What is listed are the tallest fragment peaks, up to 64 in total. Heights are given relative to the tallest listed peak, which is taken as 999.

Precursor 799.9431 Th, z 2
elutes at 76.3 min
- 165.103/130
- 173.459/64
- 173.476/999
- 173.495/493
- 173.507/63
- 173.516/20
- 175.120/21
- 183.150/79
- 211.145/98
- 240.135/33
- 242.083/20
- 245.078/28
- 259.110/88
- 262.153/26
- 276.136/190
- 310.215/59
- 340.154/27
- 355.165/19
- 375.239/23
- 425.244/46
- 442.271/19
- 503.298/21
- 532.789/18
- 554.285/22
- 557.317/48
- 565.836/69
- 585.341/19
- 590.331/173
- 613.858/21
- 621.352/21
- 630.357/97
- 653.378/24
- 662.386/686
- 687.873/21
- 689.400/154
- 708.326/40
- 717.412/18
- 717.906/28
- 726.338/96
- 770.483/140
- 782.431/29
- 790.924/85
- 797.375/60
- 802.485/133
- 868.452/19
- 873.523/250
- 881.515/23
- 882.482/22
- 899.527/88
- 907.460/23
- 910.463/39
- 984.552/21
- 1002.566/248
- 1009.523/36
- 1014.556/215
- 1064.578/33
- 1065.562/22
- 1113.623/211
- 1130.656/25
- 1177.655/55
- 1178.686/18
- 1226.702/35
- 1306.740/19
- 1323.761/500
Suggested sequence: FQPLVDEPK(cm)NLIK [65%]
Annotated peaks:
ion	m/z
y11^2	662.386
y11	1323.761
y8	1014.556
y9	1113.623
b2	276.136
y6	770.483
b2-NH3	259.110
y7	899.527
PLV internal	310.215
y9^2	557.317
PLVD internal	425.244
y10	1226.702
y12-NH3^2	717.906
y11-H2O^2	653.378
y7-H2O	881.515
PLVDE internal	554.285
y10^2	613.858
b5	585.341
y11-NH3	1306.740
y12-H2O^2	717.412

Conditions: Sampled organism(s): Sus scrofa. Digestion of the proteins employed trypsin. Source instrument: Orbitrap Fusion.